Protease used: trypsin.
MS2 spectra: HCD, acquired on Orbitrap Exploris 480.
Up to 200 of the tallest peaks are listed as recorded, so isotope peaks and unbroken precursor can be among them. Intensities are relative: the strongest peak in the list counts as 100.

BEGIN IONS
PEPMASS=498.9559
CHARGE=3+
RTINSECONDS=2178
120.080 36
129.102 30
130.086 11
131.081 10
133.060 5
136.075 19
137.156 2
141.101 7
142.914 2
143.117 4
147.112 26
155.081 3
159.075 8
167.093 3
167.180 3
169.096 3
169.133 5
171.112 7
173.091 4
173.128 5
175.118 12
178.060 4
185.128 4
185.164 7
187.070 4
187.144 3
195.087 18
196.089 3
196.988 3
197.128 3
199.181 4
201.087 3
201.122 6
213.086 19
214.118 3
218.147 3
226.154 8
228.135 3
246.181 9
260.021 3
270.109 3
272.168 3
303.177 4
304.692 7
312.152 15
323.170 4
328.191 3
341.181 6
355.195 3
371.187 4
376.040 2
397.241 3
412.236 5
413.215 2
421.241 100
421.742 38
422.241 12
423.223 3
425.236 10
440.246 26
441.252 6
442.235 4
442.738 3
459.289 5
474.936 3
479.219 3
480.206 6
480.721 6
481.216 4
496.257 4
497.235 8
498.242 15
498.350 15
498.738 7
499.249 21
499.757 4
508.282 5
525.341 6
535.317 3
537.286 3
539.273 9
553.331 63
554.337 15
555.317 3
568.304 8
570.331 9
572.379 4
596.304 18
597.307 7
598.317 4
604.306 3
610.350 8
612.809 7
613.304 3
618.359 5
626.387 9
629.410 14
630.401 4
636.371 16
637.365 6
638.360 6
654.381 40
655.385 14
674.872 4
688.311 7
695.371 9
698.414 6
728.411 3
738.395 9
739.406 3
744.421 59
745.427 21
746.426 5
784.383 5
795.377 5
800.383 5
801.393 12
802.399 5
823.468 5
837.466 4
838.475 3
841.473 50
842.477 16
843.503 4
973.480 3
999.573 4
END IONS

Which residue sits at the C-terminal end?
K = lysine.

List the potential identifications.
KPDVLTPN(+0.98)GLNVVK, probability 98%

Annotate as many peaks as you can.
421.241 [y8++] | 553.331 [b5] | 744.421 [y7] | 841.473 [y8] | 654.381 [b6] | 421.742 [y8++ M+1] | 129.102 [y1-H2O] | 440.246 [b4] | 147.112 [y1] | 745.427 [y7 M+1] | 213.086 [PD internal] | 596.304 [PN(+0.98)GLNV internal] | 842.477 [y8 M+1] | 636.371 [b6-H2O] | 312.152 [PDV internal] | 554.337 [b5 M+1] | 655.385 [b6 M+1] | 422.241 [y8++ M+2] | 130.086 [y1-NH3] | 425.236 [PDVL internal] | 246.181 [y2] | 626.387 [a6] | 497.235 [PN(+0.98)GLN internal] | 226.154 [b2] | 597.307 [PN(+0.98)GLNV internal M+1] | 171.112 [GL internal] | 341.181 [b3] | 441.252 [b4 M+1] | 525.341 [a5] | 173.128 [y3++] | 746.426 [y7 M+2] | 459.289 [y4] | 674.872 [b13++] | 572.379 [y5] | 323.170 [b3-H2O] | 143.117 [GL-CO internal] | 214.118 [NV internal] | 535.317 [b5-H2O] | 270.109 [PN(+0.98)G internal] | 423.223 [b4-NH3] | 228.135 [LN internal]

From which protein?
Glycogen [starch] synthase (gsy-1, Q9U2D9), residues 291 to 304.

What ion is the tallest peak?
The ion y8++ accounts for m/z 421.241: the last 8 residues (PNGLNVVK), charge 2+.